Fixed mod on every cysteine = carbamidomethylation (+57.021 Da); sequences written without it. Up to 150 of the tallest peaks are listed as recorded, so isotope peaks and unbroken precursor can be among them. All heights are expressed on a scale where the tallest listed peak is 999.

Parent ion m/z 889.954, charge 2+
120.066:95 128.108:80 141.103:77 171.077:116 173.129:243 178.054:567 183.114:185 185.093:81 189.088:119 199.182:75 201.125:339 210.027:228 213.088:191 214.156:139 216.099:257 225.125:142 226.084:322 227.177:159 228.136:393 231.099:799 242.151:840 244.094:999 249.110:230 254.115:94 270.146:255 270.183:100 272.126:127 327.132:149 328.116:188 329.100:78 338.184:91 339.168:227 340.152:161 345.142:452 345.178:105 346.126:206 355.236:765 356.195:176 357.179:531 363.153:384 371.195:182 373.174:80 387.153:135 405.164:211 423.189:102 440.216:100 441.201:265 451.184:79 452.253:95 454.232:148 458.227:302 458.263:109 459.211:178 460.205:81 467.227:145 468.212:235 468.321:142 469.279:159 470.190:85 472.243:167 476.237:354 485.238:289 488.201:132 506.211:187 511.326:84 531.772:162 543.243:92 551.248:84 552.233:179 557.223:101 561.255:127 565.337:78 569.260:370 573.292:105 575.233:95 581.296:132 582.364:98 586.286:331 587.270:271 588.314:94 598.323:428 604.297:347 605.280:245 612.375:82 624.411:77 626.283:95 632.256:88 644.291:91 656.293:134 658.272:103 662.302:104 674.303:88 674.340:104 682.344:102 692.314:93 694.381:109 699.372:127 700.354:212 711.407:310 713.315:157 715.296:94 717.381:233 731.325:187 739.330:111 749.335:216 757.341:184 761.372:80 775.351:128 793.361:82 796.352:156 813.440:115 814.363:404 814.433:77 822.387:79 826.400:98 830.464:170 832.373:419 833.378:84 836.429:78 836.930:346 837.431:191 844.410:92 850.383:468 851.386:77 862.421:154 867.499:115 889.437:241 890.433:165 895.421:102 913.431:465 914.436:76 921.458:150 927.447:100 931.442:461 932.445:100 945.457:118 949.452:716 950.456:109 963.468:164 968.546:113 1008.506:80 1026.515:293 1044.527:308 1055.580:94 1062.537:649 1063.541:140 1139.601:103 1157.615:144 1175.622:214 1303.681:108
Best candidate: VTSTTDSTGVILQLNET
Match confidence: 0.99
Other contenders: none
PTMs: none | Calculated monoisotopic mass: 1777.8945 Da | Explained intensity: 58% | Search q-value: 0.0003 | Protein match: S-layer protein (KsCSTR_09970, A0A6G7GLF5) | Peptide ends: one end was not made by the enzyme | Residues the ladder does not order: V1-T2, S3-D6
Ion assignments:
- 120.066: y1
- 171.077: internal TS-H2O
- 173.129: a2
- 183.114: b2-H2O
- 189.088: internal TS
- 199.182: internal IL-CO
- 201.125: b2
- 214.156: internal LQ-CO
- 216.099: internal NE-CO
- 226.084: internal NE-H2O
- 227.177: internal IL
- 228.136: internal LN
- 231.099: y2-H2O
- 242.151: internal LQ
- 244.094: internal NE
- 249.110: y2
- 270.146: b3-H2O
- 270.183: internal GVI
- 339.168: internal LNE-H2O
- 345.142: y3-H2O
- 345.178: internal STGV
- 346.126: y3-NH3
- 355.236: internal ILQ
- 356.195: internal QLN
- 357.179: internal LNE
- 363.153: y3
- 371.195: b4-H2O
- 405.164: internal STTD
- 458.227: y4-H2O
- 459.211: y4-NH3
- 468.321: internal ILQL
- 469.279: internal LQLN
- 472.243: b5-H2O
- 476.237: y4
- 485.238: internal QLNE
- 586.286: y5-H2O
- 587.270: b6-H2O
- 604.297: y5
- 605.280: b6
- 674.303: b7-H2O
- 692.314: b7
- 699.372: y6-H2O
- 700.354: y6-NH3
- 717.381: y6
- 775.351: b8-H2O
- 793.361: b8
- 813.440: y7-NH3
- 822.387: a9
- 830.464: y7
- 832.373: b9-H2O
- 833.378: b9-H2O isotope
- 850.383: b9
- 851.386: b9 isotope
- 921.458: a10
- 931.442: b10-H2O
- 932.445: b10-H2O isotope
- 949.452: b10
- 950.456: b10 isotope
- 968.546: y9-H2O
- 1044.527: b11-H2O
- 1062.537: b11
- 1063.541: b11 isotope
- 1157.615: b12-H2O
- 1175.622: b12
- 1303.681: b13

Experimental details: The sample was obtained from Candidatus Kuenenia stuttgartensis. Sample details: run type: fraction series; strain: CSTR1; material: cell extract; extract: size exclusion fraction F3 (0.5 mL); fraction: F3. The protein sample was treated with trypsin for digestion. Acquired on Orbitrap Fusion with HCD.